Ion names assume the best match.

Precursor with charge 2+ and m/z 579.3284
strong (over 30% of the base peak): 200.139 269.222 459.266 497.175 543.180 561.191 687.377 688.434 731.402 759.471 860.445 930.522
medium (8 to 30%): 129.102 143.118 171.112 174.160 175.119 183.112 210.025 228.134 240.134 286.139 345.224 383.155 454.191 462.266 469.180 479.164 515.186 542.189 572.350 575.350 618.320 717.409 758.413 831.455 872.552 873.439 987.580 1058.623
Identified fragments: 129.102 is y1-H2O, 200.139 is a2, 228.134 is b2, 717.409 is y7, 831.455 is y8, 930.522 is y9
Assignment: NIVNTLADLGK
How sure: high, 90%
Next best: none in contention
Modified residues: none
Chemical formula: C50H88N14O17
Intensity explained: 18%
Protein: Fimbrin (SAC6, A0A1D8PPY8)
Residues: 524-534
Stretches of unproven order: N1-I2, T5-K11

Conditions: organism=Candida albicans. Experimental condition: strain: SC5314; material: biofilm-derived extracellular vesicles; medium: RPMI 1640 with HEPES; time: 48 h biofilm growth. The protease used was trypsin. Instrument of acquisition: Q Exactive HF.